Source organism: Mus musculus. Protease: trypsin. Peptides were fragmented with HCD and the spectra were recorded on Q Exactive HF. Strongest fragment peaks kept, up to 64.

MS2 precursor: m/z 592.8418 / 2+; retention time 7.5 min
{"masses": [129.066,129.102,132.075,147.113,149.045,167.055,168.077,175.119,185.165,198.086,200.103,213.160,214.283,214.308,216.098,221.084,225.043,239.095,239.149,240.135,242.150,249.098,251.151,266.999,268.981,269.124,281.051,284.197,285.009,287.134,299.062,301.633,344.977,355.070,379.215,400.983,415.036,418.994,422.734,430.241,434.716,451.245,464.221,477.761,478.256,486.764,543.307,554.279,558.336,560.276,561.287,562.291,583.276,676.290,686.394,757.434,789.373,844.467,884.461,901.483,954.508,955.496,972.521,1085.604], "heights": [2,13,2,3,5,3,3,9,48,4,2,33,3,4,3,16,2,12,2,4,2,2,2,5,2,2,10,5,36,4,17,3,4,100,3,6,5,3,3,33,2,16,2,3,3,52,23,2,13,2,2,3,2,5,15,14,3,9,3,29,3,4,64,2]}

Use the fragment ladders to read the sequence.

From precursor m/z 592.8418 and charge 2+, the neutral mass comes to 1183.669 Da.

Reading the y ions from the C-terminus, with water plus a proton (19.018) as the start:
y1 175.119: +156.101 = R
y(n) 430.241: +255.122 = a gap, not read here
y(n) 558.336: +128.095 = K
y(n) 686.394: +128.058 = Q
y(n) 757.434: +71.040 = A
y(n) 844.467: +87.033 = S
y(n) 901.483: +57.016 = G
y(n) 972.521: +71.038 = A
y(n) 1085.604: +113.083 = L/I
Subtract the last y ion from the whole peptide (MH+): 99.07 = V

b-ion series, N-terminus onward, starting at 1.007 (a proton):
b2 213.160: +212.153 = a mass that would fit L/I + V
b3 284.197: +71.037 = A

From these steps alone: VLAGSAQK[255.122]R. L stands for leucine or isoleucine, which have the same mass.

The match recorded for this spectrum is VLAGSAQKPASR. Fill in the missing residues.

255.122 = PAS (calculated 255.122)
Whole peptide: calculated 1183.667 Da, measured 1183.669.

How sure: 0.99
Ion assignments: 129.066: int AG | 175.119: y1 | 185.165: a2 | 198.086: int AGS-18 | 200.103: int AQ | 213.160: b2 | 216.098: int AGS | 242.150: int LAG | 269.124: int SAQ-18 | 284.197: b3 | 287.134: int SAQ | 379.215: y7^2 | 422.734: y8^2 | 430.241: y4 | 451.245: y9^2 | 477.761: y10-18^2 | 478.256: y10-17^2 | 486.764: y10^2 | 543.307: y11^2 | 558.336: y5 | 686.394: y6 | 757.434: y7 | 844.467: y8 | 884.461: y9-17 | 901.483: y9 | 954.508: y10-18 | 955.496: y10-17 | 972.521: y10 | 1085.604: y11